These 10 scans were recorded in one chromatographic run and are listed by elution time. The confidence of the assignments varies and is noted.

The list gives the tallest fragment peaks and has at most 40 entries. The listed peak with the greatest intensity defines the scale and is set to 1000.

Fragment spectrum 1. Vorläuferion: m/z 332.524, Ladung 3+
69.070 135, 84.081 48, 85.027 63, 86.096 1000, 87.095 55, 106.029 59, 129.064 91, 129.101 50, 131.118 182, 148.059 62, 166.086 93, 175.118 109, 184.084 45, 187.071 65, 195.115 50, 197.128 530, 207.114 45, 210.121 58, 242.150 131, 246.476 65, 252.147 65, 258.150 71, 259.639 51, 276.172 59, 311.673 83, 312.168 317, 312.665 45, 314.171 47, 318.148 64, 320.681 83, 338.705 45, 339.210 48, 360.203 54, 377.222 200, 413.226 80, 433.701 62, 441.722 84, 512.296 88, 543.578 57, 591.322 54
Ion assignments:
m/z 175.118: y(1)+
m/z 276.172: y(2)+
m/z 413.226: y(3)+
m/z 207.114: y(3)++
m/z 512.296: y(4)+
m/z 320.681: y(5)++
m/z 377.222: y(6)++
m/z 311.673: y(5)-H2O++
m/z 312.168: y(5)-NH3++
m/z 242.150: int LQ
m/z 86.096: imm. L/I
ID: EILQVHTR
Probability correct: 90%
Other possibilities: none
Mods: none
Explained intensity: 48%
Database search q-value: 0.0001
Order not shown by the fragments: E1-I2

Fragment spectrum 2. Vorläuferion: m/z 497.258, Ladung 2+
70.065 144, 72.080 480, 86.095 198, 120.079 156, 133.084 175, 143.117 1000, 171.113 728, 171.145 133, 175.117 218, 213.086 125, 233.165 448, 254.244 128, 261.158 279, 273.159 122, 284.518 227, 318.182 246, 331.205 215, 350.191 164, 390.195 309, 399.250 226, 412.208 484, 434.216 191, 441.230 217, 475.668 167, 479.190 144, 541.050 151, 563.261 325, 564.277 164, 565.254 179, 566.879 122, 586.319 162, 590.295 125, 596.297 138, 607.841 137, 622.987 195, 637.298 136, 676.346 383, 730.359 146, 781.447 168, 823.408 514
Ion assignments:
m/z 175.117: y(1)+
m/z 434.216: y(3)+
m/z 563.261: y(4)+
m/z 676.346: y(5)+
m/z 823.408: y(6)+
m/z 412.208: y(6)++
m/z 171.113: b(2)+
m/z 318.182: b(3)+
m/z 143.117: a(2)+
m/z 233.165: int FL-CO
m/z 261.158: int FL
m/z 72.080: imm. V
m/z 86.095: imm. L/I
m/z 120.079: imm. F
ID: AVFLEMQR
Probability correct: 90%
Other possibilities: none
Mods: none
Explained intensity: 57%
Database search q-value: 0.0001
Order not shown by the fragments: A1-V2, M6-Q7

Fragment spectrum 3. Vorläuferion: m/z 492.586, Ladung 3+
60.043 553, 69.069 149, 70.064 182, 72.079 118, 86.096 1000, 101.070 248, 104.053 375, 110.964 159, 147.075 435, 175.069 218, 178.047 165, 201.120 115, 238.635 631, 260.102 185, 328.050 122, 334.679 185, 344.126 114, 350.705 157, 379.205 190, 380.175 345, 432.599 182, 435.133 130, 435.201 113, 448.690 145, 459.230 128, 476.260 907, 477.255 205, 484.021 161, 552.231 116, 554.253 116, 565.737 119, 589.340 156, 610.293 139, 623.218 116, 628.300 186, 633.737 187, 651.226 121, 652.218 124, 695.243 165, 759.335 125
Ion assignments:
m/z 379.205: y(3)+
m/z 476.260: y(4)+
m/z 238.635: y(4)++
m/z 589.340: y(5)+
m/z 628.300: b(6)+
m/z 759.335: b(7)+
m/z 459.230: y(4)-NH3+
m/z 554.253: b(5)-NH3+
m/z 610.293: b(6)-H2O+
m/z 101.070: a(1)+
m/z 260.102: int MQ
m/z 60.043: imm. S
m/z 70.064: imm. P
m/z 86.096: imm. L/I
m/z 104.053: imm. M
ID: QIQNSGMQIPGFR
Probability correct: 90%
Other possibilities: none
Mods: none
Explained intensity: 55%
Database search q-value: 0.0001
Order not shown by the fragments: Q1-G6, G11-R13

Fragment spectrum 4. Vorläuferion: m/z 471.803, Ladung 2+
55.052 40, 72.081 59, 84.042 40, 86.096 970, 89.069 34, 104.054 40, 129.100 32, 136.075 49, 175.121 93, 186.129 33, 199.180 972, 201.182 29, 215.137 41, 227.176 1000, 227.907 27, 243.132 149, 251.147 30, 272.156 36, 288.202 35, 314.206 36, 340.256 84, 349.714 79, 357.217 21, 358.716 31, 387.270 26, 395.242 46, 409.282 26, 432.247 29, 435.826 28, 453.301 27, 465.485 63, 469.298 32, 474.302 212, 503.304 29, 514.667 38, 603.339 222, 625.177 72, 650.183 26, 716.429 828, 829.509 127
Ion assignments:
m/z 175.121: y(1)+
m/z 288.202: y(2)+
m/z 387.270: y(3)+
m/z 474.302: y(4)+
m/z 603.339: y(5)+
m/z 716.429: y(6)+
m/z 358.716: y(6)++
m/z 829.509: y(7)+
m/z 227.176: b(2)+
m/z 340.256: b(3)+
m/z 469.298: b(4)+
m/z 349.714: y(6)-H2O++
m/z 199.180: a(2)+
m/z 215.137: int LE-CO
m/z 243.132: int LE
m/z 72.081: imm. V
m/z 86.096: imm. L/I
ID: ILLESVLR
Probability correct: 99%
Other possibilities: none
Mods: none
Explained intensity: 86%
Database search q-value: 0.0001
Order not shown by the fragments: none

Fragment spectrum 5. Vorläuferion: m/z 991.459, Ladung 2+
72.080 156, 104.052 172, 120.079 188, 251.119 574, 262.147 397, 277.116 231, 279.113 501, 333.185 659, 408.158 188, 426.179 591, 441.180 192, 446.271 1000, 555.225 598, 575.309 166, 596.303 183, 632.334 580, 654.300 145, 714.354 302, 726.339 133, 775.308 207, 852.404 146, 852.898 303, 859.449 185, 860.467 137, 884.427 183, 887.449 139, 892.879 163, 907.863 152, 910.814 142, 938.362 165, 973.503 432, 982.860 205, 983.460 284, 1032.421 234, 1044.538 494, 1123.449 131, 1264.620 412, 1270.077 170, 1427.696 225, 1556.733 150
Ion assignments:
m/z 262.147: y(2)+
m/z 333.185: y(3)+
m/z 446.271: y(4)+
m/z 575.309: y(5)+
m/z 632.334: y(6)+
m/z 859.449: y(8)+
m/z 973.503: y(9)+
m/z 1044.538: y(10)+
m/z 1264.620: y(12)+
m/z 1427.696: y(13)+
m/z 714.354: y(13)++
m/z 1556.733: y(14)+
m/z 852.404: y(15)++
m/z 279.113: b(2)+
m/z 426.179: b(3)+
m/z 555.225: b(4)+
m/z 775.308: b(6)+
m/z 938.362: b(7)+
m/z 1123.449: b(9)+
m/z 251.119: a(2)+
m/z 277.116: int FE
m/z 408.158: int MFE
m/z 104.052: imm. M
m/z 120.079: imm. F
ID: FMFEYGYANNLGELASR
Probability correct: 99%
Other possibilities: none
Mods: none
Explained intensity: 75%
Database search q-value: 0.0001
Order not shown by the fragments: F1-M2, N10-L11, S16-R17

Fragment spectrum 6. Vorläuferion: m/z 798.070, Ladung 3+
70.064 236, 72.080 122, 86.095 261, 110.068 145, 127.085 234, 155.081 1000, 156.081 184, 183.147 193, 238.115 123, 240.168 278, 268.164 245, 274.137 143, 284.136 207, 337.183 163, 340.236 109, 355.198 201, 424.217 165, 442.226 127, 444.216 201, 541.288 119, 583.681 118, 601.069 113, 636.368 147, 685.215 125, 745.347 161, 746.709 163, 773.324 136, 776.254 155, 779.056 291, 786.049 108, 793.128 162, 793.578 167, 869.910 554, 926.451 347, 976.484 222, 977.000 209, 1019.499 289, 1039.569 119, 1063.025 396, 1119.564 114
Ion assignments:
m/z 444.216: y(4)+
m/z 869.910: y(15)++
m/z 926.451: y(16)++
m/z 1019.499: y(18)++
m/z 1063.025: y(19)++
m/z 1119.564: y(20)++
m/z 746.709: y(20)+++
m/z 779.056: y(21)+++
m/z 155.081: b(2)+
m/z 268.164: b(3)+
m/z 355.198: b(4)+
m/z 442.226: b(5)+
m/z 541.288: b(6)+
m/z 337.183: b(4)-H2O+
m/z 424.217: b(5)-H2O+
m/z 636.368: b(7)-H2O+
m/z 127.085: a(2)+
m/z 240.168: a(3)+
m/z 274.137: int SSV
m/z 284.136: int PW
m/z 70.064: imm. P
m/z 72.080: imm. V
m/z 86.095: imm. L/I
ID: GPISSVIPWAVHDDLPTYGPDR
Probability correct: 90%
Other possibilities: none
Mods: none
Explained intensity: 70%
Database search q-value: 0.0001
Order not shown by the fragments: P8-Y18, G19-R22

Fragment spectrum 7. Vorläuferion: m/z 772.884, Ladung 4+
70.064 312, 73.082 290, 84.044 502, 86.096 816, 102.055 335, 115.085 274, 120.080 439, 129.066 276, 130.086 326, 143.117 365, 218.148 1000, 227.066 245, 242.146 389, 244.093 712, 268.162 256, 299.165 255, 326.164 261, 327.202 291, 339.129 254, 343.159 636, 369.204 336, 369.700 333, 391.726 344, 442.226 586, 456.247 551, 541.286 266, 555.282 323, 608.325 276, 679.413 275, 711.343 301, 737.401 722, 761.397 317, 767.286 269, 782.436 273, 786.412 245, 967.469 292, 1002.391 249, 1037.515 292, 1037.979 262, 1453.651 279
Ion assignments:
m/z 218.148: y(2)+
m/z 737.401: y(6)+
m/z 369.204: y(6)++
m/z 967.469: y(8)+
m/z 1453.651: y(13)+
m/z 244.093: b(2)+
m/z 343.159: b(3)+
m/z 442.226: b(4)+
m/z 782.436: b(7)+
m/z 130.086: y(1)-NH3+
m/z 227.066: b(2)-NH3+
m/z 129.066: int GA
m/z 242.146: int QI
m/z 268.162: int PGL
m/z 327.202: int QVV
m/z 70.064: imm. P
m/z 84.044: imm. E-H2O
m/z 86.096: imm. L/I
m/z 102.055: imm. E
m/z 120.080: imm. F
ID: DQVVVQIEAPGLEGTVGAQDDETPQFFAK
Probability correct: 90%
Other possibilities: none
Mods: none
Explained intensity: 60%
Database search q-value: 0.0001
Order not shown by the fragments: D1-Q2, V5-I7, E8-V16, G17-D21, E22-T23, P24-F27, A28-K29

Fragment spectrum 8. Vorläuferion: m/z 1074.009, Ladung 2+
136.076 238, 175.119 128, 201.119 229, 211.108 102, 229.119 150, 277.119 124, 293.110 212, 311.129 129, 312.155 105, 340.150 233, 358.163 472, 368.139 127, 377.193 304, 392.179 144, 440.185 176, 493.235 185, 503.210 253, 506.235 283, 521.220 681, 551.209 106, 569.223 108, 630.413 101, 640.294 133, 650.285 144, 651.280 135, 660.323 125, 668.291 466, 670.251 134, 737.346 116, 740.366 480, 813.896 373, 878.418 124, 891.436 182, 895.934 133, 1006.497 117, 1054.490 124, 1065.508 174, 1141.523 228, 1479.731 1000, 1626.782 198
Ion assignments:
m/z 175.119: y(1)+
m/z 377.193: y(3)+
m/z 506.235: y(4)+
m/z 891.436: y(8)+
m/z 1054.490: y(9)+
m/z 1141.523: y(10)+
m/z 1479.731: y(13)+
m/z 740.366: y(13)++
m/z 1626.782: y(14)+
m/z 813.896: y(14)++
m/z 229.119: b(2)+
m/z 358.163: b(3)+
m/z 521.220: b(4)+
m/z 668.291: b(5)+
m/z 878.418: b(7)+
m/z 1006.497: b(8)+
m/z 211.108: b(2)-H2O+
m/z 340.150: b(3)-H2O+
m/z 503.210: b(4)-H2O+
m/z 650.285: b(5)-H2O+
m/z 640.294: a(5)+
m/z 1065.508: parent-NH3++
m/z 293.110: int EY
m/z 392.179: int VEY
m/z 136.076: imm. Y
ID: EVEYFPLQSYASQVEAMR
Probability correct: 99%
Other possibilities: none
Mods: none
Explained intensity: 77%
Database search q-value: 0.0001
Order not shown by the fragments: E1-V2, P6-L7, A11-V14, A16-M17

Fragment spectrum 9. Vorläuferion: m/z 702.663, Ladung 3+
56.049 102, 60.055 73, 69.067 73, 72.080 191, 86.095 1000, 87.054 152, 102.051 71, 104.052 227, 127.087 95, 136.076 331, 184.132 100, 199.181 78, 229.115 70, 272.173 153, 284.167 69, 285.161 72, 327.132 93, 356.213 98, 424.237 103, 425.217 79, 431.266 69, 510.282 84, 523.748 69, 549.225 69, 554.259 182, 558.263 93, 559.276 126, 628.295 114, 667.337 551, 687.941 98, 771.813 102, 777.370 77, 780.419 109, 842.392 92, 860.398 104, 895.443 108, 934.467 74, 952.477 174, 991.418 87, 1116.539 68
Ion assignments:
m/z 425.217: y(3)+
m/z 554.259: y(4)+
m/z 667.337: y(5)+
m/z 780.419: y(6)+
m/z 895.443: y(7)+
m/z 952.477: y(8)+
m/z 558.263: y(9)++
m/z 860.398: b(8)+
m/z 934.467: y(8)-H2O+
m/z 842.392: b(8)-H2O+
m/z 229.115: int DL
m/z 86.095: imm. L/I
m/z 87.054: imm. N
m/z 104.052: imm. M
m/z 136.076: imm. Y
ID: TSLSNDLEMYGDIIESYR
Probability correct: 90%
Other possibilities: none
Mods: none
Explained intensity: 59%
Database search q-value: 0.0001
Order not shown by the fragments: T1-E8, S16-R18

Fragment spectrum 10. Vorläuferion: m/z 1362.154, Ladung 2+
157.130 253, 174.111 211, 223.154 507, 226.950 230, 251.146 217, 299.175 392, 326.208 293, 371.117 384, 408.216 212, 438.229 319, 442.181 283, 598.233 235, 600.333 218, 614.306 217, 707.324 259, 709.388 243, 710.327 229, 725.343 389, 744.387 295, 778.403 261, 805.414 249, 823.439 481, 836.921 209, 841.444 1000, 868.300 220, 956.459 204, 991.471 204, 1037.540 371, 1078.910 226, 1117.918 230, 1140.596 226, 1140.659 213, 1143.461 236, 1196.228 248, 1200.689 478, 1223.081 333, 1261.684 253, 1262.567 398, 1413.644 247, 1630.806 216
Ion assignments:
m/z 1413.644: y(12)+
m/z 991.471: y(18)++
m/z 614.306: b(6)+
m/z 841.444: b(9)+
m/z 1223.081: b(24)++
m/z 725.343: b(8)-NH3+
m/z 823.439: b(9)-H2O+
ID: ISALNDAGVPVGDTPEEVADHIEDFL
Probability correct: 60%
Other possibilities: another sequence or form [40%]

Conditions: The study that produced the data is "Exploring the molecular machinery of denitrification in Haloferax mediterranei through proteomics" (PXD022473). The sample comes from Haloferax mediterranei ATCC 33500. The sample: strain: R-4 (ATCC 33500); material: membrane fraction (detergent micelles); genotype: wild type; treatment: anaerobic with 50 mM nitrate (denitrifying); time: 6 days anaerobic incubation; medium: 20% salt water with 0.5% yeast extract; extract: Triton X-100 solubilised membrane proteins; method: reversed-phase peptide LC, positive ESI QTOF, Auto MS/MS. enzyme=trypsin. Fragmentation mode: CID.